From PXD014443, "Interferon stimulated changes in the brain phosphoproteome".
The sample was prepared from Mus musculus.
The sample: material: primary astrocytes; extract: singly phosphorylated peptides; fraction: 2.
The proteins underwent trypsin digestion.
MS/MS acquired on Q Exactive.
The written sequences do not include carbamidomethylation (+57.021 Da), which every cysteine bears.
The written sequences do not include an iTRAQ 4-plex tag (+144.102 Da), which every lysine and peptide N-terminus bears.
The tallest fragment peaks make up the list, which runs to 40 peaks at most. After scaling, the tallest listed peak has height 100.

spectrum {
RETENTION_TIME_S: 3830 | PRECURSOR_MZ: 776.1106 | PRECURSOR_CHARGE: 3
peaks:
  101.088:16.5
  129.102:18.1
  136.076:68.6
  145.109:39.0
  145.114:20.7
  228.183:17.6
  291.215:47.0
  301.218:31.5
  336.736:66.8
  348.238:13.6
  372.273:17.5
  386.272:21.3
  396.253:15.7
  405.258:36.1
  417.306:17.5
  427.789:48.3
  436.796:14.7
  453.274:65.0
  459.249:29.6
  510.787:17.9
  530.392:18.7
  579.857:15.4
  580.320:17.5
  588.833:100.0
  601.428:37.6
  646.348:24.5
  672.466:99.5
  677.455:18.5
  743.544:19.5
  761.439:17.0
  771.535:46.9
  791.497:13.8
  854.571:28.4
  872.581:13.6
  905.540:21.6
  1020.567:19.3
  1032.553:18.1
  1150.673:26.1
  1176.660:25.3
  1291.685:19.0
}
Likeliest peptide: KLAAVTYN(deam)GVDNNKNK, confident, 99%
Modified residues: deamidation on N8
Share of listed intensity explained: 85%
Species: Mus musculus
Measured neutral mass: 2325.310 Da
Peak labels: 291.215 y1; 405.258 y2; 677.455 y3; 791.497 y4; 396.253 y4^2; 905.540 y5; 453.274 y5^2; 1020.567 y6; 510.787 y6^2; 1176.660 y8; 588.833 y8^2; 1291.685 y9; 646.348 y9^2; 417.306 b1; 530.392 b2; 601.428 b3; 301.218 b3^2; 672.466 b4; 336.736 b4^2; 771.535 b5; 386.272 b5^2; 872.581 b6; 436.796 b6^2; 1150.673 b8; 580.320 y8-NH3^2; 854.571 b6-H2O; 427.789 b6-H2O^2; 743.544 a5; 136.076 Y immonium; 145.109 tag ion